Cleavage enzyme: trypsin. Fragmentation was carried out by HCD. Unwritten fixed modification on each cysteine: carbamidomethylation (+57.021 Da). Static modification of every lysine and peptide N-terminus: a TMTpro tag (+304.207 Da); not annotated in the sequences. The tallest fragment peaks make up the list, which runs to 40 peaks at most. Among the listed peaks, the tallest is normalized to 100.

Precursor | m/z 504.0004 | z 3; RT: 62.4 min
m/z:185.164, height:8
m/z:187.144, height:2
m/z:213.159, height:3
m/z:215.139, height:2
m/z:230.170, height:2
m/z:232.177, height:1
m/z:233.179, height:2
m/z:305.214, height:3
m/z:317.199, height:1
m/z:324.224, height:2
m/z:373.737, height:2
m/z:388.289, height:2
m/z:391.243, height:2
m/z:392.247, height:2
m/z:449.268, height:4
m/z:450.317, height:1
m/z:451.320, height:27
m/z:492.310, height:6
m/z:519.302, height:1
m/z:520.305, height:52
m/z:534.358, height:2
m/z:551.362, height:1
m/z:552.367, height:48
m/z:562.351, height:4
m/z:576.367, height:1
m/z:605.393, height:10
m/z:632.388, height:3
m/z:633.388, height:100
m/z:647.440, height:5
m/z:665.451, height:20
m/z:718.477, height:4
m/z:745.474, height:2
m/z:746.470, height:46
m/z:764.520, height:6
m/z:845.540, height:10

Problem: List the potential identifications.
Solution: SGAIIVLTK (very high, 99%)

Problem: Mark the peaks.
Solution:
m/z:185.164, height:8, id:internal IV-CO
m/z:187.144, height:2, id:internal LT-CO
m/z:213.159, height:3, id:internal IV
m/z:215.139, height:2, id:internal LT
m/z:230.170, height:2, id:?
m/z:232.177, height:1, id:?
m/z:233.179, height:2, id:?
m/z:305.214, height:3, id:tag ion
m/z:317.199, height:1, id:?
m/z:324.224, height:2, id:y3-H2O++
m/z:373.737, height:2, id:?
m/z:388.289, height:2, id:?
m/z:391.243, height:2, id:?
m/z:392.247, height:2, id:b1
m/z:449.268, height:4, id:b2
m/z:450.317, height:1, id:?
m/z:451.320, height:27, id:y1
m/z:492.310, height:6, id:a3
m/z:519.302, height:1, id:?
m/z:520.305, height:52, id:b3
m/z:534.358, height:2, id:y2-H2O
m/z:551.362, height:1, id:y8-NH3++
m/z:552.367, height:48, id:y2
m/z:562.351, height:4, id:?
m/z:576.367, height:1, id:?
m/z:605.393, height:10, id:a4
m/z:632.388, height:3, id:?
m/z:633.388, height:100, id:b4
m/z:647.440, height:5, id:y3-H2O
m/z:665.451, height:20, id:y3
m/z:718.477, height:4, id:a5
m/z:745.474, height:2, id:?
m/z:746.470, height:46, id:b5
m/z:764.520, height:6, id:y4
m/z:845.540, height:10, id:b6

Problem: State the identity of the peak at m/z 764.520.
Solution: Assignment for m/z 764.520: y4, i.e. the last 4 residues (VLTK), charge 1+.

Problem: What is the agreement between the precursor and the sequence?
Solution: +0.4 ppm, based on a calculated m/z of 504.0002.

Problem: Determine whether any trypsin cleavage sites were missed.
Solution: It has none.